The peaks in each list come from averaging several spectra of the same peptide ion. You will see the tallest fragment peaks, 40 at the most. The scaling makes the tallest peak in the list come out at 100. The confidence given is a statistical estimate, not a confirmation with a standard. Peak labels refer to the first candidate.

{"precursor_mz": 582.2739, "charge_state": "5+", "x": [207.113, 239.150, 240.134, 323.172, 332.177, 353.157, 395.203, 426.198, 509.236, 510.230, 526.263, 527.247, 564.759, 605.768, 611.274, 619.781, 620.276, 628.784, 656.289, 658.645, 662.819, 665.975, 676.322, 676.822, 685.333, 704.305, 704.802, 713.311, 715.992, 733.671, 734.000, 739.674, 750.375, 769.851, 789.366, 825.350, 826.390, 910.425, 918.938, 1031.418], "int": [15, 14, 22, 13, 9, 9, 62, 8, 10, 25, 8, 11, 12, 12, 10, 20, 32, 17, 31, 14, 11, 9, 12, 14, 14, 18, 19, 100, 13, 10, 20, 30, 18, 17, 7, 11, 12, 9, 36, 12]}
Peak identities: 395.203 y3 +GYR, 510.230 y4 +D, 825.350 y6 +WE, 605.768 y9^2 +NRD, 656.289 y10^2 +T, 713.311 y11^2 +N, 769.851 y12^2 +L, 826.390 y13^2 +L, 918.938 y15^2 +GQ, 658.645 y16^3 +H, 715.992 y18^3 +DG, 739.674 y19^3 +A, 564.759 b11^2, 628.784 b12^2 +Q, 685.333 b13^2 +L, 704.305 y11-H2O^2, 704.802 y11-NH3^2, 910.425 y15-NH3^2, 239.150 b2-H2O, 240.134 b2-NH3, 426.198 b4-NH3, 526.263 b5-H2O, 527.247 b5-NH3, 619.781 b12-H2O^2, 620.276 b12-NH3^2, 676.322 b13-H2O^2, 676.822 b13-NH3^2
Top hit: QKGETFADGHGQLLNTNRDWEDGYR (confidence 99%)
Molecular formula: C124H183N39O43 | Calculated mass: 2906.3332 Da | Intensity explained: 80% | Cleavages seen: 13 of 24 | From protein: Respiratory nitrate reductase 1 alpha chain (narG, P09152) | Species: Escherichia coli | Residues whose order the peaks leave open: Q1-F6, D8-G9, N17-D19, W20-E21, G23-R25

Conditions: Derived from Escherichia coli. The fragments were produced by HCD.